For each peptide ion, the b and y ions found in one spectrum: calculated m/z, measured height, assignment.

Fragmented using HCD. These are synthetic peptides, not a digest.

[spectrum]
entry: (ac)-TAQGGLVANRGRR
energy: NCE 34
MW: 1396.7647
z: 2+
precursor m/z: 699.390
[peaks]
175.12/100 [y_1],
331.22/2 [y_2],
343.16/3 [b_3],
365.21/1 [y_6^2],
388.24/4 [y_3],
400.18/6 [b_4],
457.20/15 [b_5],
471.29/1 [y_8^2],
528.31/1 [y_10^2],
570.29/7 [b_6],
592.34/1 [y_11^2],
612.33/12 [b_12^2],
627.86/2 [y_12^2],
1010.54/5 [b_10],
1055.62/1 [y_10],
1067.56/2 [b_11],
1223.66/24 [b_12]

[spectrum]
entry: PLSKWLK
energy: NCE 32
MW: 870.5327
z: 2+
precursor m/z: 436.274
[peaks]
147.11/31 [y_1],
211.14/27 [b_2],
260.20/14 [y_2],
298.18/8 [b_3],
306.68/3 [b_5^2],
363.22/2 [b_6^2],
387.75/5 [y_6^2],
426.27/10 [b_4],
446.28/38 [y_3],
574.37/10 [y_4],
612.35/11 [b_5],
661.40/100 [y_5],
725.43/9 [b_6],
774.49/70 [y_6]

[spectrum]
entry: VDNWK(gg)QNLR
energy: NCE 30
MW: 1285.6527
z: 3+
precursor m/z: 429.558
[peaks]
175.12/23 [y_1],
215.10/18 [b_2],
288.20/16 [y_2],
329.15/12 [b_3],
386.72/5 [y_5^2],
402.25/42 [y_3],
479.76/22 [y_6^2],
515.22/5 [b_4],
530.30/100 [y_4],
536.79/3 [y_7^2],
556.78/2 [b_8^2],
594.30/3 [y_8^2],
772.44/37 [y_5],
958.52/9 [y_6]